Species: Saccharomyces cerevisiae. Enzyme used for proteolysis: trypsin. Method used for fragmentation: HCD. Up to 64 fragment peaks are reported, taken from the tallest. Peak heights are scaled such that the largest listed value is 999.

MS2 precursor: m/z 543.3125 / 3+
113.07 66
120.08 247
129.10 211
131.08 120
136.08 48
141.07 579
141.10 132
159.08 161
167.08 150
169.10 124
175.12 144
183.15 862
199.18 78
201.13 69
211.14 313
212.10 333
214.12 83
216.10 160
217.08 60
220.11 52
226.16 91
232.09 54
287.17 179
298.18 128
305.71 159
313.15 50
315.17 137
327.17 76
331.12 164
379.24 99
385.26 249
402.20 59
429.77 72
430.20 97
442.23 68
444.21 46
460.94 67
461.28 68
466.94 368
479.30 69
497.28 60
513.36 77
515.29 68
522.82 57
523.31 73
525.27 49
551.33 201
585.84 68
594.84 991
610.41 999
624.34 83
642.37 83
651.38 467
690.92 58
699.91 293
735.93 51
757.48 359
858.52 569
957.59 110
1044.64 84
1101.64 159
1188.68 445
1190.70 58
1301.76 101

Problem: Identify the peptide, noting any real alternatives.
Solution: GTAPLSGSVTFPKPLR
Estimated confidence: 0.99

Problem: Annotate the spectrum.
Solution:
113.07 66 ?
120.08 247 imm(F)
129.10 211 ?
131.08 120 a2
136.08 48 ?
141.07 579 b2-H2O
141.10 132 internal AP-CO
159.08 161 b2
167.08 150 ?
169.10 124 internal AP
175.12 144 y1
183.15 862 internal PL-CO
199.18 78 ?
201.13 69 internal LS
211.14 313 internal PL
212.10 333 b3-H2O
214.12 83 ?
216.10 160 ?
217.08 60 ?
220.11 52 ?
226.16 91 internal PK
232.09 54 internal SGS
287.17 179 ?
298.18 128 internal PLS
305.71 159 y5^2
313.15 50 ?
315.17 137 ?
327.17 76 b4
331.12 164 ?
379.24 99 y6^2
385.26 249 y3
402.20 59 ?
429.77 72 y7^2
430.20 97 ?
442.23 68 internal PLSGS
444.21 46 ?
460.94 67 ?
461.28 68 ?
466.94 368 y13^3
479.30 69 y8^2
497.28 60 ?
513.36 77 y4
515.29 68 ?
522.82 57 y9^2
523.31 73 ?
525.27 49 ?
551.33 201 y10^2
585.84 68 y11-H2O^2
594.84 991 y11^2
610.41 999 y5
624.34 83 ?
642.37 83 y12-H2O^2
651.38 467 y12^2
690.92 58 y13-H2O^2
699.91 293 y13^2
735.93 51 ?
757.48 359 y6
858.52 569 y7
957.59 110 y8
1044.64 84 y9
1101.64 159 y10
1188.68 445 y11
1190.70 58 ?
1301.76 101 y12